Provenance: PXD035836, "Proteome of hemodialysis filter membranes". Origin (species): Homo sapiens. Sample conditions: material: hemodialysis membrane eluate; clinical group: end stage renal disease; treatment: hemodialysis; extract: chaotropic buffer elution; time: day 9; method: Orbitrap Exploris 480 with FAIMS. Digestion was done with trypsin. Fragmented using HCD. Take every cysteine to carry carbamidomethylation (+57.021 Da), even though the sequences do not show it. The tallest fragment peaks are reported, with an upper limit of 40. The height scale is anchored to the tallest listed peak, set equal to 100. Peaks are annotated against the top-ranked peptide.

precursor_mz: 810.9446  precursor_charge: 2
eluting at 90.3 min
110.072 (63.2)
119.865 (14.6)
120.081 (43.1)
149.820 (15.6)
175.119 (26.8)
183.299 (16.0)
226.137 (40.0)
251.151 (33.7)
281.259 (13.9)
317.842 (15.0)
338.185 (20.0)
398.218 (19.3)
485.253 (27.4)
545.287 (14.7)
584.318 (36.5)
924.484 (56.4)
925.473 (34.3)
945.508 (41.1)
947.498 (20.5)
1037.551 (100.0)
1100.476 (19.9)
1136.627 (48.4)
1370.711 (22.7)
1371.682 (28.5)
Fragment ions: 1037.551 y9, 110.072 imm. H, 924.484 y8, 1136.627 y10, 120.081 imm. F, 584.318 b5, 485.253 b4, 175.119 y1, 338.185 y2
Proposed peptides: {"FLSHVISALVSEYR": 0.90}
Molecular formula: C75H117N19O21
Calculated mass: 1619.8671 Da
Explained intensity: 55%
Species: Homo sapiens
Neutral mass: 1619.875 Da